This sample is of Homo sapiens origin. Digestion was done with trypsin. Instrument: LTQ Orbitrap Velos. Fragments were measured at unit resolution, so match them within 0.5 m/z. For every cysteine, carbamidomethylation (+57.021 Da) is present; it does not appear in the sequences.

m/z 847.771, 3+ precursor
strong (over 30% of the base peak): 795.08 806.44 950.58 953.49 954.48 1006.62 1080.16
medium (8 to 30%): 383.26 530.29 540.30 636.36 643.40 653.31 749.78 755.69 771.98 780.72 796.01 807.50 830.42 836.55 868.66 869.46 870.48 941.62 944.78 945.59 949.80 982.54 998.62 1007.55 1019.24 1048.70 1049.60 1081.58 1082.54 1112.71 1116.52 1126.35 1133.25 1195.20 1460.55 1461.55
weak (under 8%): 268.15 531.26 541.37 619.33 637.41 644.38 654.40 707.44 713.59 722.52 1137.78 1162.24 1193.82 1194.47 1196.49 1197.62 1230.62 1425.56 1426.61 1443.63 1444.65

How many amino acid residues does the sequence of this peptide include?
21 residues long.

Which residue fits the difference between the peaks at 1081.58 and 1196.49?
Delta = 114.91; match: aspartate (D) (residue mass 115.03).

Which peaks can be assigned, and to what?
268.15 = y2 | 383.26 = y3 | 530.29 = y4 | 531.26 = y4 M+1 | 540.30 = b5 | 636.36 = b6-17 | 637.41 = b6-17 M+1 | 643.40 = y5 | 644.38 = y5 M+1 | 653.31 = b6 | 654.40 = b6 M+1 | 713.59 = b13(2+) | 780.72 = y12(2+) | 795.08 = b14(2+) | 806.44 = y6 | 807.50 = y6 M+1 | 868.66 = b15(2+) | 944.78 = y15(2+) | 949.80 = b16(2+) | 953.49 = y7 | 954.48 = y7 M+1 | 982.54 = b9 | 1006.62 = b17(2+) | 1080.16 = b18(2+) | 1081.58 = b10 | 1082.54 = b10 M+1 | 1116.52 = y8 | 1137.78 = b19(2+) | 1196.49 = b11 | 1230.62 = y9 | 1425.56 = b13 | 1426.61 = b13 M+1 | 1443.63 = y11-17 | 1444.65 = y11-17 M+1 | 1460.55 = y11 | 1461.55 = y11 M+1

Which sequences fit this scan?
LANQLLTDLVDDNYFYLFDLK[Label:13C(6)15N(2)]
Posterior probability: 0.99
Alternatives: none found